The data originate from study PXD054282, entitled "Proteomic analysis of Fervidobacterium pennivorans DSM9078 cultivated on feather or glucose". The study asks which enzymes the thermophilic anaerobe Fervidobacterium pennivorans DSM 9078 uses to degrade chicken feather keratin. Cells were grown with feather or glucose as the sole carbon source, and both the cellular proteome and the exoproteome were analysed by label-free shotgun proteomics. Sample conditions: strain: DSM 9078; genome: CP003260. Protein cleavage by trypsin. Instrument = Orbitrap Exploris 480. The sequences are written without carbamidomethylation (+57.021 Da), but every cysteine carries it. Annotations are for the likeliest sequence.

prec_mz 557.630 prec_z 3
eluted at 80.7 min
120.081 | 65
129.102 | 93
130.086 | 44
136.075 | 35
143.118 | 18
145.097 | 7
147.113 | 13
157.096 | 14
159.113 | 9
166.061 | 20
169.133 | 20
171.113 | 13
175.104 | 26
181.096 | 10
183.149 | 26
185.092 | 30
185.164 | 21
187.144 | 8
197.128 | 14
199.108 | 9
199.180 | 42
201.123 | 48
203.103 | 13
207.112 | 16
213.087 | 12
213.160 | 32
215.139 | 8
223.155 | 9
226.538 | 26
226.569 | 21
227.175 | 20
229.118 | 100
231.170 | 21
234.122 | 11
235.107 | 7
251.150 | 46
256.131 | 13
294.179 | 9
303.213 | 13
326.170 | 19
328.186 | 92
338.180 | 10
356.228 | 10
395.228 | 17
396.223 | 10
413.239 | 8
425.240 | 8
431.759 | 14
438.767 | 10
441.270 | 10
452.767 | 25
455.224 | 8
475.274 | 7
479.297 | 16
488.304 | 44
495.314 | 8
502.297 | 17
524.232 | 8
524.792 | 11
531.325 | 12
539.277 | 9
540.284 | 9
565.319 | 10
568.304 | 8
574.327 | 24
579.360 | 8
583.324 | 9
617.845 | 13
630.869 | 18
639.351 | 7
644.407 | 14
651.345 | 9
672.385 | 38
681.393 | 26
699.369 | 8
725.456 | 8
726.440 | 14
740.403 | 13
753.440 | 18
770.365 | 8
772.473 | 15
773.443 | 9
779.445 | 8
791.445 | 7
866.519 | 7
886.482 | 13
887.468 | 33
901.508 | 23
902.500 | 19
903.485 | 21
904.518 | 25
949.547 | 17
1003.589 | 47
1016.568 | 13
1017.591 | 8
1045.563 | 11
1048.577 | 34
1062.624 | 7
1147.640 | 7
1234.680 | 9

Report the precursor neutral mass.
Evaluating 3 × (m/z − 1.00728) gives 1669.868 Da.

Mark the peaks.
303.213,y2
531.325,y4
644.407,y5
772.473,y6
901.508,y7
1048.577,y8
524.792,y8^2
1147.640,y9
574.327,y9^2
1234.680,y10
617.845,y10^2
699.369,y11^2
203.103,b2
524.232,b5
770.365,b7
565.319,y9-18^2
185.092,b2-18
256.131,b3-18
175.104,a2
120.081,imm. F
136.075,imm. Y

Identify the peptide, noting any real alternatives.
TTAYSVFEQLVEKR
Confidence: very high, 99%